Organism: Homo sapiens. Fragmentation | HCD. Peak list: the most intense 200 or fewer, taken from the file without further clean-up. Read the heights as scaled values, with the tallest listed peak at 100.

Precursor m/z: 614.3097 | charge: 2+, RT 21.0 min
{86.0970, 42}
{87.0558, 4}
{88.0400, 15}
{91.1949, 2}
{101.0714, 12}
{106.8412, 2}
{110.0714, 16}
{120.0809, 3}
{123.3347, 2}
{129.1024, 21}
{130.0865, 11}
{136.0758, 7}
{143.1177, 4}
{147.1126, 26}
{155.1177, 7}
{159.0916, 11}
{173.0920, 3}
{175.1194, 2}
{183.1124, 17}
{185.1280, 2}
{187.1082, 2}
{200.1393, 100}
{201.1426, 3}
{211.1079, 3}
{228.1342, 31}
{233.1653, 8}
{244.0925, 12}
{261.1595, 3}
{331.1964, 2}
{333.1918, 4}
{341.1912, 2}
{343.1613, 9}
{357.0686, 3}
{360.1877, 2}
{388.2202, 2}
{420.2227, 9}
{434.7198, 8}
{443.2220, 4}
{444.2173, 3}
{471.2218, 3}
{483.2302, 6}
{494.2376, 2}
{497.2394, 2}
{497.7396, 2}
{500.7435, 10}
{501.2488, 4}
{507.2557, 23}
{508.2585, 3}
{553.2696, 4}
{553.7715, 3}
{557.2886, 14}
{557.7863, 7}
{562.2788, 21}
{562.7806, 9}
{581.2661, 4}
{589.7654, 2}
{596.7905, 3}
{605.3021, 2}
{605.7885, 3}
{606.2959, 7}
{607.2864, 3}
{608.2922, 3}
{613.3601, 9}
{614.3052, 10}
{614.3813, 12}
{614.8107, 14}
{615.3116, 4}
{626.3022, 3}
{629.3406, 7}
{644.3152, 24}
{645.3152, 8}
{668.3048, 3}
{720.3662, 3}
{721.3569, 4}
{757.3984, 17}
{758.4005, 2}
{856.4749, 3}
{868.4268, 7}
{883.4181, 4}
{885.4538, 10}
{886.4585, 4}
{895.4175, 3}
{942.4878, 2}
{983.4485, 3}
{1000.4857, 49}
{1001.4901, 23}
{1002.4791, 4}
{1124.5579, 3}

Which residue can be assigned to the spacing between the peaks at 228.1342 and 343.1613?
The residue mass of aspartate (D) is 115.0269, which matches the gap of 115.0271.

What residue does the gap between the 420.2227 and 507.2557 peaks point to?
Peak-to-peak difference 87.0330; matches serine (S), residue mass 87.0320.

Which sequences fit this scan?
1. NLDQLHSSWK: 99%

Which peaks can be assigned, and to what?
y1 at 147.1126, y2 at 333.1918, y3 at 420.2227, y4 at 507.2557, y5 at 644.3152, y6 at 757.3984, y7 at 885.4538, y8 at 1000.4857, y8(2+) at 500.7435, y9(2+) at 557.2886, b2 at 228.1342, b3 at 343.1613, b4 at 471.2218, b6 at 721.3569, b8 at 895.4175, y1-H2O at 129.1024, y1-NH3 at 130.0865, y5-H2O at 626.3022, y7-NH3 at 868.4268, y7-NH3(2+) at 434.7198, y8-NH3 at 983.4485, b2-NH3 at 211.1079, a1 at 87.0558, a2 at 200.1393, a4 at 443.2220, parent-H2O(2+) at 605.3021, parent-NH3(2+) at 605.7885, parent(2+) at 614.3052, internal-DQ at 244.0925, internal-DQLH at 494.2376, immonium L/I at 86.0970, immonium D at 88.0400, immonium Q at 101.0714, immonium H at 110.0714, immonium W at 159.0916, a2 13C at 201.1426, y8(2+) 13C at 501.2488, y4 13C at 508.2585, y9(2+) 13C at 557.7863, parent(2+) 13C at 614.8107, parent(2+) 13C2 at 615.3116, y5 13C at 645.3152, y6 13C at 758.4005, y7 13C at 886.4585, y8 13C at 1001.4901

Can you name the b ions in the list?
b2, b3, b4, b6 and b8.